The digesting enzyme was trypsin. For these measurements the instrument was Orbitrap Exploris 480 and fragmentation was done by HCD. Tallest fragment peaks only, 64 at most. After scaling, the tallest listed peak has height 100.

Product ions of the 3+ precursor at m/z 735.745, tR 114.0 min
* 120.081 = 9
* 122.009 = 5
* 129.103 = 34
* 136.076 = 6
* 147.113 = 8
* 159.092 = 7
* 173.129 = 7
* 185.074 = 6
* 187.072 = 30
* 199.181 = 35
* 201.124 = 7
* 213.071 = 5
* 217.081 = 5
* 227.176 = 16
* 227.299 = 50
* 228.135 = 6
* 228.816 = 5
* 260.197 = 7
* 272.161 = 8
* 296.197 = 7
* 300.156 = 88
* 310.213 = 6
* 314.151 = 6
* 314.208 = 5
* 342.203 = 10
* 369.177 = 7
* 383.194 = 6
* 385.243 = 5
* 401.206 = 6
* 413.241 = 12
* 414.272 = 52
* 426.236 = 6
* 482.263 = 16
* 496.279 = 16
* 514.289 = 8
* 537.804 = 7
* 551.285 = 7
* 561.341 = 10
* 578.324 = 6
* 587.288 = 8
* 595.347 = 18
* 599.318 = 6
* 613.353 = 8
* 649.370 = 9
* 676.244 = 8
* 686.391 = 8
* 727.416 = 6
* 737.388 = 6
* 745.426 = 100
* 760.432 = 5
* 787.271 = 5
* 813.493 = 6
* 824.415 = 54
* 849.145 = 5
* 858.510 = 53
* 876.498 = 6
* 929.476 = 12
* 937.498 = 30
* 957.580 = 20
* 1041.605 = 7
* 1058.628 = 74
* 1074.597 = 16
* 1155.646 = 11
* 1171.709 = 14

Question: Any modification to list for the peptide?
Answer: Negative.

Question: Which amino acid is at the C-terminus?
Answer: Lysine, symbol K.

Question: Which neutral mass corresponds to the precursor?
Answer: The expression (m/z − 1.00728) × 3 evaluates to 2204.213 Da.

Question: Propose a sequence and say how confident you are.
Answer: LLDVKPFVENLISENYALK - secure, 99%

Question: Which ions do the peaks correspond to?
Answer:
m/z 120.081: imm. F
m/z 129.103: y1-18
m/z 136.076: imm. Y
m/z 147.113: y1
m/z 199.181: a2
m/z 227.176: b2
m/z 260.197: y2
m/z 314.208: a3
m/z 342.203: b3
m/z 578.324: b10^2+
m/z 587.288: internal PFVEN
m/z 737.388: y6
m/z 813.493: b7
m/z 824.415: y7
m/z 929.476: b16-17^2+
m/z 937.498: y8
m/z 1041.605: b9
m/z 1155.646: b10